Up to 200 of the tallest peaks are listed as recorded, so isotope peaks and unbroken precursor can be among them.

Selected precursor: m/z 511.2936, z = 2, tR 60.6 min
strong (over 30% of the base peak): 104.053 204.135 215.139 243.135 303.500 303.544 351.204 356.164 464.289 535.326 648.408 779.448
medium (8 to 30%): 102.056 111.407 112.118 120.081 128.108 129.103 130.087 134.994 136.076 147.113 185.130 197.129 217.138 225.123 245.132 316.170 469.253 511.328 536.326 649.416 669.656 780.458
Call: ELMLALFGK [secure, 99%]
Elemental formula: C48H80N10O12S
Calculated monoisotopic mass: 1020.5678 Da
Cleavages seen: 7 of 8
Protein match: 2-oxoisovalerate dehydrogenase subunit alpha (KB449_10440, A0ABT6TGF2)
Position in protein: 95-103
Residues the ladder does not order: E1-L2
Identified fragments: y1 = 147.113, y2 = 204.135, y3 = 351.204, y4 = 464.289, y5 = 535.326, y6 = 648.408, y7 = 779.448, b2 = 243.135, y1-H2O = 129.103, y1-NH3 = 130.087, b2-H2O = 225.123, b3-H2O = 356.164, b4-H2O = 469.253, a1 = 102.056, a2 = 215.139, int(LA) = 185.130, int(LM-CO) = 217.138, int(LM) = 245.132, int(MLA) = 316.170, M immonium = 104.053, F immonium = 120.081, y5 M+1 = 536.326, y6 M+1 = 649.416, y7 M+1 = 780.458

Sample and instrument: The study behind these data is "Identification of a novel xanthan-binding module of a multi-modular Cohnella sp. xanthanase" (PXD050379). This one is from Cohnella sp. Sample conditions: strain: 56 VKM B-36720; genome: JAZDQE000000000; material: culture supernatant (secretome); extract: in-gel tryptic digest. Digestion enzyme: trypsin. Instrument: Q Exactive HF (fragmentation by HCD).